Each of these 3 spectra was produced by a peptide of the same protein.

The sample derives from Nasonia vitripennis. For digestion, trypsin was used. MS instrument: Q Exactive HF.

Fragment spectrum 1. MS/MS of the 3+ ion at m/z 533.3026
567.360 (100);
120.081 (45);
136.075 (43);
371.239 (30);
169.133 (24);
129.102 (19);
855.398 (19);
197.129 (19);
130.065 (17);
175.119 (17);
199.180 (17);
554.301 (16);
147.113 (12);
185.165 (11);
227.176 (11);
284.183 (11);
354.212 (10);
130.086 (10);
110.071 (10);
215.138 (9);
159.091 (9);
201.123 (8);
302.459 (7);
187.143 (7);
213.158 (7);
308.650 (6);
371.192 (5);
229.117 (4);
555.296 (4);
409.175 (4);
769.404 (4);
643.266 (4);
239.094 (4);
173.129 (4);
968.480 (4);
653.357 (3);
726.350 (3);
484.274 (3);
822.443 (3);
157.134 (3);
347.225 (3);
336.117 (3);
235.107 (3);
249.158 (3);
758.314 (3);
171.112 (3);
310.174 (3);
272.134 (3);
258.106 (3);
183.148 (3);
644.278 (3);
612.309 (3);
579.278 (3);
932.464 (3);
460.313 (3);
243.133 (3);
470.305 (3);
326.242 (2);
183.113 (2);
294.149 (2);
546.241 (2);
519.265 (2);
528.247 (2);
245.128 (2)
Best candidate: LLEQIDGYVPVPVR
Reliability: very high, 99%
Could also be: none close
Explained peaks:
136.08  immonium Y
169.13  internal-VP-CO
175.12  y1
197.13  internal-VP
199.18  a2
201.12  internal-ID-CO
215.14  internal-LE-CO
227.18  b2
229.12  internal-ID
243.13  internal-LE
258.11  internal-EQ
284.18  y5^2
336.12  internal-DGY
354.21  y3-NH3
371.19  internal-LEQ
371.24  y3
470.31  y4
484.27  b4
567.36  y5
769.40  b7
932.46  b8

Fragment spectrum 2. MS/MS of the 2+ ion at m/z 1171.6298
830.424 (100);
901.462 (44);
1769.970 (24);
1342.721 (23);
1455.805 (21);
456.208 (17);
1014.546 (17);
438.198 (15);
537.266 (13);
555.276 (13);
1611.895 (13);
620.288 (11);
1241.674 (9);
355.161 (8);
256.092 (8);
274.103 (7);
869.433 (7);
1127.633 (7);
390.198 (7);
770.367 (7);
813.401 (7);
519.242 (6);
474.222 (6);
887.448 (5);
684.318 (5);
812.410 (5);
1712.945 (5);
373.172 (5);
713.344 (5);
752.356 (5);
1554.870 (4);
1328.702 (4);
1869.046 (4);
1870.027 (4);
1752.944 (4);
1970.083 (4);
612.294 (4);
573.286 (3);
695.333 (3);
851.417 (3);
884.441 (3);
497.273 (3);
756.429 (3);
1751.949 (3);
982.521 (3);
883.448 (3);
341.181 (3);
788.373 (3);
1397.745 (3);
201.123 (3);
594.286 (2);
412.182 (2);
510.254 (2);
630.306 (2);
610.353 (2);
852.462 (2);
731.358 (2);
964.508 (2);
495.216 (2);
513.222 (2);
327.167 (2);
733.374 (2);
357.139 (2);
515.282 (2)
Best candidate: DGTVTVGTGVITNLLAPLTENEK
Reliability: very high, 99%
Could also be: none close
Explained peaks:
201.12  internal-TV
256.09  b3-H2O
274.10  b3
355.16  b4-H2O
373.17  b4
390.20  y3
456.21  b5-H2O
474.22  b5
519.24  y4
555.28  b6-H2O
573.29  b6
612.29  b7-H2O
620.29  y5
630.31  b7
684.32  internal-PLTENE
713.34  b8-H2O
731.36  b8
733.37  y6
770.37  b9-H2O
788.37  b9
812.41  y7-H2O
813.40  y7-NH3
830.42  y7
869.43  b10-H2O
883.45  y8-H2O
884.44  y8-NH3
887.45  b10
901.46  y8
982.52  b11-H2O
1014.55  y9
1127.63  y10
1241.67  y11
1328.70  b14
1342.72  y12
1455.81  y13
1554.87  y14
1611.90  y15
1712.95  y16
1751.95  y17-H2O
1752.94  y17-NH3
1769.97  y17
1869.05  y18
1970.08  y19

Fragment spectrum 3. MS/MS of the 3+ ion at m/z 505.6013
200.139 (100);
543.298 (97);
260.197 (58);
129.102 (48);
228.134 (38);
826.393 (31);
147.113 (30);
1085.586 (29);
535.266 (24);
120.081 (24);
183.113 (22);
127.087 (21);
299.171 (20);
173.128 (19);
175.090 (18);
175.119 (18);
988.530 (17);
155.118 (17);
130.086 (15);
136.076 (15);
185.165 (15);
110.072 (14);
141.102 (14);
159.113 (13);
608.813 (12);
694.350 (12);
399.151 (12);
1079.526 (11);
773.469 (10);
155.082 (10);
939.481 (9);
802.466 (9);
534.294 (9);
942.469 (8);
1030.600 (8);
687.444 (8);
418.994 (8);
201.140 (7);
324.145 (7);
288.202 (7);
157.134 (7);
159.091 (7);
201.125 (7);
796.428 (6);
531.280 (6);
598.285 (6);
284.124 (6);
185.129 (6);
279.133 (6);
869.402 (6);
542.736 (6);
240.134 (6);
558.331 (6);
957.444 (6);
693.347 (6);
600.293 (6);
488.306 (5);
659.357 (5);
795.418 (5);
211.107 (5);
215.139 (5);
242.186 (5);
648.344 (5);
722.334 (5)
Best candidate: NLAMPGEDAKLDLK
Reliability: very high, 99%
Could also be: none close
Explained peaks:
127.09  internal-PG-CO
129.10  y1-H2O
130.09  y1-NH3
147.11  y1
155.08  internal-PG
157.13  internal-LA-CO
185.13  internal-LA
200.14  a2
201.14  a2+i
211.11  b2-NH3
228.13  b2
242.19  y2-H2O
260.20  y2
284.12  internal-PGE
299.17  b3
399.15  internal-PGED
488.31  y4
534.29  y10-H2O^2
543.30  y10^2
598.29  internal-PGEDAK
608.81  y11^2
687.44  y6
802.47  y7
988.53  y9
1085.59  y10
Likely co-fragmented peptide: NWQHGVFIGATMR, charge 3, m/z 506.25; its peaks: y1 175.12, y5 535.27, b6 722.33, y7 795.42, b7 869.40

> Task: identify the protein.
Elongation factor Tu (100121273, A0A7M7H1V9).

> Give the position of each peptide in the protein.
LLEQIDGYVPVPVR (244-257), NLAMPGEDAKLDLK (400-413), DGTVTVGTGVITNLLAPLTENEK (430-452).

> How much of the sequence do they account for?
They cover 11% of the protein, 51 of its 472 residues.